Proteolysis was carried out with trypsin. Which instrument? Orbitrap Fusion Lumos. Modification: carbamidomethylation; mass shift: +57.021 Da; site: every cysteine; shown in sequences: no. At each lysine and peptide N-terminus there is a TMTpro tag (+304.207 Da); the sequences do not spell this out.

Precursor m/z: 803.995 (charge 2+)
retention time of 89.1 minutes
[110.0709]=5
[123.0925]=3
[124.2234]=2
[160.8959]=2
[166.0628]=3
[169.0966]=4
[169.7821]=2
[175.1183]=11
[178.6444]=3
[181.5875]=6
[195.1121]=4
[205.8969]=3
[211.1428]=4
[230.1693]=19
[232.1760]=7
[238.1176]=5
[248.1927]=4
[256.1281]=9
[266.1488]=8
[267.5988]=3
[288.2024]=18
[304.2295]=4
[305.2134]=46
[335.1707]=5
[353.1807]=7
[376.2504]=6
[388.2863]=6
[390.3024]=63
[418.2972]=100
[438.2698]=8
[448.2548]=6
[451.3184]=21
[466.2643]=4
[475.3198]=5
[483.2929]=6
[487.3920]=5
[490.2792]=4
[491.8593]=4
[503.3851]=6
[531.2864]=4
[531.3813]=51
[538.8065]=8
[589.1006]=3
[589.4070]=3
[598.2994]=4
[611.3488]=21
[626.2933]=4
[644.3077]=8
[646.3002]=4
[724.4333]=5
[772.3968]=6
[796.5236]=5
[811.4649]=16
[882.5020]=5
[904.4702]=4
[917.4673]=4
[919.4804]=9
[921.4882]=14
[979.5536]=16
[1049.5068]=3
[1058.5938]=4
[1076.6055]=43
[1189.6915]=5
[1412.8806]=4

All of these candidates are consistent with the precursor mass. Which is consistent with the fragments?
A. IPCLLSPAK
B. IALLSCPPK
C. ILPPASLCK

Candidate C, ILPPASLCK. Matching the b and y ions to the spectrum gives 3 for A, 3 for B and 13 for C.

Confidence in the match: 99%
Assigned peaks:
169.0966  internal PA
195.1121  internal PP
211.1428  internal LP
238.1176  internal PAS-H2O
256.1281  internal PAS
266.1488  internal PPA
305.2134  whole tag
353.1807  internal PPAS
390.3024  a1
418.2972  b1
451.3184  y1
466.2643  internal PPASL
490.2792  y6²⁺
503.3851  a2
531.3813  b2
538.8065  y7²⁺
611.3488  y2
626.2933  internal PPASLC
724.4333  y3
796.5236  b5
811.4649  y4
882.5020  y5
979.5536  y6
1058.5938  y7-H2O
1076.6055  y7
1189.6915  y8